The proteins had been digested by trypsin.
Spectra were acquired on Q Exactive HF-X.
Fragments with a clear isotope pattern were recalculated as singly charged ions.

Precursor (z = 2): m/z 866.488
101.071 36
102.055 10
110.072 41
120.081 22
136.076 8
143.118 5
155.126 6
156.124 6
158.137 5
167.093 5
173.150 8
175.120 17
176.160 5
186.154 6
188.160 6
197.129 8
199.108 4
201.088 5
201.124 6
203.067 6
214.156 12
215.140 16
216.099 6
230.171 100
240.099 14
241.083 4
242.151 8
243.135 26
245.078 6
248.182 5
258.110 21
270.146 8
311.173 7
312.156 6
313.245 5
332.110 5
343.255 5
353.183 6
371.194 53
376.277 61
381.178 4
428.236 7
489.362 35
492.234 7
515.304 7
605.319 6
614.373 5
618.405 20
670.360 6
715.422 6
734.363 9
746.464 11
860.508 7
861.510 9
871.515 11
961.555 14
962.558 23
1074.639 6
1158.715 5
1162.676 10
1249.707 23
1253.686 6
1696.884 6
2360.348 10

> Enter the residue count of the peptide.
13 residues.

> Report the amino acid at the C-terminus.
That is lysine (K).

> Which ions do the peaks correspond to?
- y1 +K(tmt), 376.277
- y2 +L, 489.362
- y3 +E, 618.405
- y4 +Q, 746.464
- y5 +N, 860.508
- y6 +T, 961.555
- y7 +I, 1074.639
- b2 +IE, 243.135
- b3 +Q, 371.194
- b3-H2O, 353.183
- a2, 215.140
- Q immonium, 101.071
- E immonium, 102.055
- whole tag, 230.171

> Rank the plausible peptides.
IEQISSITNQELK(tmt), 99%

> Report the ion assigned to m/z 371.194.
That's b3 at m/z 371.194, in other words the first 3 residues (IEQ), charge 1+.

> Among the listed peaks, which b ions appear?
b2 and b3.

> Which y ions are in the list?
y1, y2, y3, y4, y5, y6 and y7.

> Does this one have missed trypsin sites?
No missed sites.